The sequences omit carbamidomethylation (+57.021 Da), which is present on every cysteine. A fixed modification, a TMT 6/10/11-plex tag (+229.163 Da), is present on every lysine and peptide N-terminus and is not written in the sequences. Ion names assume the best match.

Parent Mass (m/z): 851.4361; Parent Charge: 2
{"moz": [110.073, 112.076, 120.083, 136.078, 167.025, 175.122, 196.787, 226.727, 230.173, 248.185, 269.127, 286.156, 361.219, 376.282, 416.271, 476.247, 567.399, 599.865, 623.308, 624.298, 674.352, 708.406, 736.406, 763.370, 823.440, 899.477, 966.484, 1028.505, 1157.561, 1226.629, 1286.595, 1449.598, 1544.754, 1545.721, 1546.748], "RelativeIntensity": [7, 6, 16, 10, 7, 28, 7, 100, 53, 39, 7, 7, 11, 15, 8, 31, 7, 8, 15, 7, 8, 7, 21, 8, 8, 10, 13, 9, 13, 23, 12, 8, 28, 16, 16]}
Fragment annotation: F immonium (120.083) | Y immonium (136.078) | y1 (175.122) | tag ion (230.173) | y2-NH3 (286.156) | b1 (361.219) | y3 (416.271) | b2 (476.247) | b3 (623.308) | y5 (674.352) | a4 (708.406) | b4 (736.406) | b5 (899.477) | y7 (966.484) | b6 (1028.505) | b7 (1157.561) | y9 (1226.629) | b8 (1286.595)
Proposed sequence: MDFIYEEELQR (secure, 99%)
PTMs: only the fixed ones
Molecular formula: C73[13C]4H117N16[15N]O24S
Calculated monoisotopic mass: 1700.8283 Da
Cleavages seen: 9 of 10
Observed mass: 1700.858 Da

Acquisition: This sample is of Arabidopsis thaliana origin. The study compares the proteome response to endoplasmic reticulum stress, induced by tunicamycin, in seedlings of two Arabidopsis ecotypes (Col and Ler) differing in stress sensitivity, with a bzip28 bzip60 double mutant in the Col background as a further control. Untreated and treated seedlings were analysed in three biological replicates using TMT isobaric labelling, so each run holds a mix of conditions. Sample conditions: material: whole seedlings. Cleaved with trypsin. Measured on Q Exactive (HCD).